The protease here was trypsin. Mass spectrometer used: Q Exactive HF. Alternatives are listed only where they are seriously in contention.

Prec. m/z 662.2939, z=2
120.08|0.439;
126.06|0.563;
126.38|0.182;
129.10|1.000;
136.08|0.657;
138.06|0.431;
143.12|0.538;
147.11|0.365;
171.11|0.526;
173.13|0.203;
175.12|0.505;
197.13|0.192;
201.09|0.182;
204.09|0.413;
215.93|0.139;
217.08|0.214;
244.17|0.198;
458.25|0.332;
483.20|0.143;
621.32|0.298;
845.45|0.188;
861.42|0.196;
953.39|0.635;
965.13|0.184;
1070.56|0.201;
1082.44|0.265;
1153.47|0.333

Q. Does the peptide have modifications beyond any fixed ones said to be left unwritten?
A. Yes. What should be reported: carbamidomethylation on C6.

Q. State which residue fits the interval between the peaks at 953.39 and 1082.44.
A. The gap is 129.05, which matches glutamate (E), residue mass 129.04.

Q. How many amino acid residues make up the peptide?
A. The peptide has 11 residues.

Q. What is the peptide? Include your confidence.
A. {"GIAEGC(cam)DYPWR": "near certain, 99%"}

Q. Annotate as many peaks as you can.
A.
175.12 → y1
458.25 → y3
621.32 → y4
953.39 → y7
1082.44 → y8
1153.47 → y9
171.11 → b2
143.12 → a2
201.09 → internal-AE
136.08 → imm(Y)

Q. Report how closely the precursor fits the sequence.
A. From the calculated m/z, 662.2930, an error of +1.4 ppm follows.

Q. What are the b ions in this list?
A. b2.